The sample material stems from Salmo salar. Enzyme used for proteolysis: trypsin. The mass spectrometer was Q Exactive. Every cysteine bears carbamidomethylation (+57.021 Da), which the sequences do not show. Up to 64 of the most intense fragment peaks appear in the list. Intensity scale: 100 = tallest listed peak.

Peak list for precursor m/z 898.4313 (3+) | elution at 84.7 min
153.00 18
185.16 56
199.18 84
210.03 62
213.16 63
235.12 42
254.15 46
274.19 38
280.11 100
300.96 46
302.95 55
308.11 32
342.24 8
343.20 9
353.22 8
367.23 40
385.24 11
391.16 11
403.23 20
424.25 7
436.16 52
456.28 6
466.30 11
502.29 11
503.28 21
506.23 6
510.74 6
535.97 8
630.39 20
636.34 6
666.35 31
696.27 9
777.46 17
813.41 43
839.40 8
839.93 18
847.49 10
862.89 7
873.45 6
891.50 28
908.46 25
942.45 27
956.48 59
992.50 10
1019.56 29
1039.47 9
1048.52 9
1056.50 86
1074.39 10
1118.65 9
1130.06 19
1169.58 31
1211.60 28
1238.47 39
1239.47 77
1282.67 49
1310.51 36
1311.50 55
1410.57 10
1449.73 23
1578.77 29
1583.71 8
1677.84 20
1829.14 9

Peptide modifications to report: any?
No, there is none to report.

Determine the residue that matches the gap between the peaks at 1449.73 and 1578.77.
Measured gap 129.04 versus residue mass 129.04: a match to glutamate (E).

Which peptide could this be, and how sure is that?
CFQFQAPHVESDEVQNFKVEVR
Reliability: 99%

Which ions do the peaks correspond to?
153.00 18 ?
185.16 56 ?
199.18 84 ?
210.03 62 ?
213.16 63 ?
235.12 42 ?
254.15 46 ?
274.19 38 y(2)
280.11 100 a(2)
300.96 46 ?
302.95 55 ?
308.11 32 b(2)
342.24 8 ?
343.20 9 ?
353.22 8 ?
367.23 40 ?
385.24 11 ?
391.16 11 ?
403.23 20 y(3)
424.25 7 ?
436.16 52 b(3)
456.28 6 int KVEV
466.30 11 ?
502.29 11 y(4)
503.28 21 ?
506.23 6 ?
510.74 6 ?
535.97 8 ?
630.39 20 y(5)
636.34 6 ?
666.35 31 ?
696.27 9 ?
777.46 17 y(6)
813.41 43 ?
839.40 8 ?
839.93 18 ?
847.49 10 ?
862.89 7 ?
873.45 6 ?
891.50 28 y(7)
908.46 25 ?
942.45 27 ?
956.48 59 y(16)(2+)
992.50 10 ?
1019.56 29 y(8)
1039.47 9 ?
1048.52 9 ?
1056.50 86 ?
1074.39 10 ?
1118.65 9 ?
1130.06 19 ?
1169.58 31 ?
1211.60 28 ?
1238.47 39 ?
1239.47 77 ?
1282.67 49 ?
1310.51 36 ?
1311.50 55 ?
1410.57 10 ?
1449.73 23 y(12)
1578.77 29 y(13)
1583.71 8 ?
1677.84 20 y(14)
1829.14 9 ?

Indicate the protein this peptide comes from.
Alpha-2-macroglobulin (LOC106612537, A0ABM3FAY5), residues 85 to 106; the same sequence is also encoded elsewhere (other genes: 2).

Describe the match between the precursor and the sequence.
theoretical_mz=898.4307; error=+0.6 ppm.